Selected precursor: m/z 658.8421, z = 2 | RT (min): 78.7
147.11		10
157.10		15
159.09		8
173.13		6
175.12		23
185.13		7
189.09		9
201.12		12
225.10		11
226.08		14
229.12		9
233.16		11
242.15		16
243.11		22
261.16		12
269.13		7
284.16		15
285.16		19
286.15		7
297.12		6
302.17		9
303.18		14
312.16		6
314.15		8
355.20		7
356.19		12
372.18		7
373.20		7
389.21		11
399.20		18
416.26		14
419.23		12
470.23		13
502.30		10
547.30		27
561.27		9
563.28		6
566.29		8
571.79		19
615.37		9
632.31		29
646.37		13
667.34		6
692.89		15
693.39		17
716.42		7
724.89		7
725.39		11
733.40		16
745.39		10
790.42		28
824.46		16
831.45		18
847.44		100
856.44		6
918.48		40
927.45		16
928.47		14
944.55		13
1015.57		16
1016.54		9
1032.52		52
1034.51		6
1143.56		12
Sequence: [Carbamyl]-IQNAGGSVMIQR
Conf.: 0.90
Other possibilities: none
PTMs: carbamylation on the N-terminus
Monoisotopic mass: 1315.6667 Da
Error: +2.3 ppm
Backbone bonds with an ion: 11 of 11
Neutral mass: 1315.670 Da
Peak labels: 175.12 -> y1, 303.18 -> y2, 416.26 -> y3, 547.30 -> y4, 646.37 -> y5, 733.40 -> y6, 790.42 -> y7, 847.44 -> y8, 918.48 -> y9, 1032.52 -> y10, 157.10 -> b1, 285.16 -> b2, 399.20 -> b3, 470.23 -> b4, 286.15 -> y2-NH3, 1143.56 -> y11-NH3, 571.79 -> y11-H2O(2+), 242.15 -> internal-IQ, 243.11 -> internal-QN, 314.15 -> internal-QNA

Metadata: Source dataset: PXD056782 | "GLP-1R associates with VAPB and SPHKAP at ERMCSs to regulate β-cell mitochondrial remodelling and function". The sample was sourced from Rattus norvegicus. Experimental condition: material: beta cell line (insulinoma cells); extract: anti-FLAG co-immunoprecipitate, on-bead tryptic digest. The protease here was trypsin. Run on Q Exactive, fragmented with HCD.